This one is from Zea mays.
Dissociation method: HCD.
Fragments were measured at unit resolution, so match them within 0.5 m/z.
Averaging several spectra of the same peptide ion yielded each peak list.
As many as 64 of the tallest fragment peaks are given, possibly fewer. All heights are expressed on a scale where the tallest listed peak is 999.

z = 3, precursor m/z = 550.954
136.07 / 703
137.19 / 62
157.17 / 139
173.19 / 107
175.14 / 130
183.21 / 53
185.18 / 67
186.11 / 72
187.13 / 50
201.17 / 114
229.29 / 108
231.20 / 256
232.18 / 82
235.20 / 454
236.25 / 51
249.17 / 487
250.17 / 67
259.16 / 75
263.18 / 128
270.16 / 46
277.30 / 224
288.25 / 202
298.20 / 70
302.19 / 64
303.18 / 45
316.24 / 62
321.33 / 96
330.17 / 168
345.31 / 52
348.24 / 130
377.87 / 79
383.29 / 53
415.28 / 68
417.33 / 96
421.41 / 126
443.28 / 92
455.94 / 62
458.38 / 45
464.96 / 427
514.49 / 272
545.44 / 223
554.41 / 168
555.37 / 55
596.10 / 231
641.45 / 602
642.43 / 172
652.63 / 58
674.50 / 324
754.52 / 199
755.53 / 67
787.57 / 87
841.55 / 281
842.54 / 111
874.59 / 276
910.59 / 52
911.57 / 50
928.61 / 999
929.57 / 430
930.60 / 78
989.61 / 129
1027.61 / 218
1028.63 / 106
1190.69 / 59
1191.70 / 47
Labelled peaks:
928.61 y8
136.07 immonium Y
641.45 y5
249.17 a2
929.57 y8 iso1
464.96 y8^2
841.55 y7
514.49 y9^2
231.20 b4^2
596.10 y10^2
277.30 b2
1027.61 y9
288.25 y2
754.52 y6
642.43 y5 iso1
330.17 b3-H2O
554.41 y4
157.17 y1-H2O
175.14 y1
348.24 b3
421.41 y7^2
842.54 y7 iso1
1028.63 y9 iso1
417.33 y3
321.33 y5^2
443.28 b4-H2O
377.87 y6^2
259.16 b2-H2O
755.53 y6 iso1
455.94 y8-H2O^2
1190.69 y10
652.63 y11^2
555.37 y4 iso1
910.59 y8-H2O
1191.70 y10 iso1
ID: EFALYVSSISHELR
How sure: 99%
Runners-up: none close
Modified residues: none
Calculated monoisotopic mass: 1649.8413 Da
Explained intensity: 71%
Stretches of unproven order: E1-F2